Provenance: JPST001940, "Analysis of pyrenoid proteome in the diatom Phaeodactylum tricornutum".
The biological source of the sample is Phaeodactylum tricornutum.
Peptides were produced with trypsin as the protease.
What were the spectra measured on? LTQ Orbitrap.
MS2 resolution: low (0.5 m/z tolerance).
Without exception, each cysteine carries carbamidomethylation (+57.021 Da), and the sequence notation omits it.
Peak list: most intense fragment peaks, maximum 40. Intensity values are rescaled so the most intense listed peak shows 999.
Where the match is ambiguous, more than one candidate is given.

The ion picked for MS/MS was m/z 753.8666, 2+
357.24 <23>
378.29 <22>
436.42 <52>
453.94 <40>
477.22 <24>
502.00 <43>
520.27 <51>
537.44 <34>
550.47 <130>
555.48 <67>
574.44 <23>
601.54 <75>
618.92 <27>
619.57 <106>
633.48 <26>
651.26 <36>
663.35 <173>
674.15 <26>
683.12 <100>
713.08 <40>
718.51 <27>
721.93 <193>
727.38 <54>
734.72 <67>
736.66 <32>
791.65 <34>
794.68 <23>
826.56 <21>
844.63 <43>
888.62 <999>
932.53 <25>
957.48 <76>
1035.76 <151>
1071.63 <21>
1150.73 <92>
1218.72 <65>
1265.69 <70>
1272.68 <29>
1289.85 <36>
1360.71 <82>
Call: AAVDDM[+15.9949]PGAINFAAK
Estimated probability: 0.99
Modifications: oxidation on M6; Chemical formula: C65H103N17O22S; Calculated mass: 1505.7184 Da; Precursor error: +0.1 ppm; Measured neutral mass: 1505.719 Da; Peptide ends: one end was not made by the enzyme
What each peak is: 357.24 = b4, 436.42 = y4, 550.47 = y5, 601.54 = b6-H2O, 619.57 = b6, 633.48 = y12²⁺, 663.35 = y6, 683.12 = y13²⁺, 718.51 = y14²⁺, 734.72 = y7, 791.65 = y8, 826.56 = b9-H2O, 844.63 = b9, 888.62 = y9, 957.48 = b10, 1035.76 = y10, 1071.63 = b11, 1150.73 = y11, 1218.72 = b12, 1265.69 = y12, 1272.68 = b13-NH3, 1289.85 = b13, 1360.71 = b14